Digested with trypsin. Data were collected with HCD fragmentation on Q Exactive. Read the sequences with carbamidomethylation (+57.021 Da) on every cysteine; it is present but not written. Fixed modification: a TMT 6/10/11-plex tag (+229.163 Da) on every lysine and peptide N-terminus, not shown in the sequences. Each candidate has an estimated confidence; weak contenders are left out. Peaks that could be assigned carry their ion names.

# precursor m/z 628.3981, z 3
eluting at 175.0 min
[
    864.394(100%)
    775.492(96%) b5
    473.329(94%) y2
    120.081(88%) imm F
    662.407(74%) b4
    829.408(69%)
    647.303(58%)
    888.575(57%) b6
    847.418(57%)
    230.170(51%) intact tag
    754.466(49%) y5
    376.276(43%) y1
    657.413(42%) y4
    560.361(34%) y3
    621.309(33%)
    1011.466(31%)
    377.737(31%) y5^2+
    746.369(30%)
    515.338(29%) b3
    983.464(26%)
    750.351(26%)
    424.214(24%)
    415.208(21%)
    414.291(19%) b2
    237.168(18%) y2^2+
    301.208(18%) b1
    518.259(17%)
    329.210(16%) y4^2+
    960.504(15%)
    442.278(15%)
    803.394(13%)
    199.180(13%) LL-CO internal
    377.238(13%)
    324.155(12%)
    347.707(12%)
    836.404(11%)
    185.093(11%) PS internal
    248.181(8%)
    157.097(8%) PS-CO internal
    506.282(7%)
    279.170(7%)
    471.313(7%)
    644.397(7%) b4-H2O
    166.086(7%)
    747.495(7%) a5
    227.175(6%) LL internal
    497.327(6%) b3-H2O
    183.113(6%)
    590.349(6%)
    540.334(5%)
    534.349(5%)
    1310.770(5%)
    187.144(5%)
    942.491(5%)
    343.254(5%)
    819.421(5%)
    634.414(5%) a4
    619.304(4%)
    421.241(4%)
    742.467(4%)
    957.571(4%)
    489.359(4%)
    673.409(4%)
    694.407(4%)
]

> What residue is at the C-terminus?
The residue is lysine (K).

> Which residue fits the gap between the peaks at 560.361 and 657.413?
They sit 97.052 apart, and that matches proline (P) (residue mass 97.053).

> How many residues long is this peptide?
It has 13 residues.

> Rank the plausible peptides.
ALTFLLLQPPSPK 0.99

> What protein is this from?
WD repeat-containing protein 7 (WDR7, Q9Y4E6), residues 1178 to 1190.

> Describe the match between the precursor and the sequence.
Error +1.4 ppm vs. calculated m/z 628.3972.